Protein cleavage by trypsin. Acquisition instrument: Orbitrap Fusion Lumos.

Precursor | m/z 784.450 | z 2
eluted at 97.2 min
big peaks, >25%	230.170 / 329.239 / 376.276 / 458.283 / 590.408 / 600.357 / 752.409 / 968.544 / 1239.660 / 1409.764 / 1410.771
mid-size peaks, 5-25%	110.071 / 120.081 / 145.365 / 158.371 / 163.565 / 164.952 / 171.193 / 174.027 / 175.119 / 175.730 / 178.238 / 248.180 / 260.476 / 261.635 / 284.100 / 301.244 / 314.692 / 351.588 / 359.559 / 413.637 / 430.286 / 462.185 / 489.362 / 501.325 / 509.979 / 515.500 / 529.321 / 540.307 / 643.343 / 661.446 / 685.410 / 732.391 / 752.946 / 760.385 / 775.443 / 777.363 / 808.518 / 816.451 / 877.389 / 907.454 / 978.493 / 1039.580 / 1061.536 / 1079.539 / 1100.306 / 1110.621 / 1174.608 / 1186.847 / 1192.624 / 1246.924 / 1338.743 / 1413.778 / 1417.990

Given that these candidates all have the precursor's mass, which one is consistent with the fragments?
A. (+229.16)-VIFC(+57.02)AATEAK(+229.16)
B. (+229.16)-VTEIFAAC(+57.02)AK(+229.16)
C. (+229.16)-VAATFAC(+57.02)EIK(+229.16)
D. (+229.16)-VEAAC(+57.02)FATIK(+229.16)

D, peptide (+229.16)-VEAAC(+57.02)FATIK(+229.16). In terms of matched b and y ions, the counts are 4 for A, 5 for B, 6 for C and 18 for D.

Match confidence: 99%
Fragment matches: 376.276 is y1; 489.362 is y2; 590.408 is y3; 661.446 is y4; 808.518 is y5; 968.544 is y6; 1039.580 is y7; 1110.621 is y8; 1239.660 is y9; 329.239 is b1; 458.283 is b2; 529.321 is b3; 600.357 is b4; 760.385 is b5; 907.454 is b6; 978.493 is b7; 1079.539 is b8; 1192.624 is b9; 1061.536 is b8-18; 1174.608 is b9-18; 301.244 is a1; 430.286 is a2; 501.325 is a3; 732.391 is a5; 775.443 is precursor-18^2; 120.081 is immonium F; 230.170 is tag ion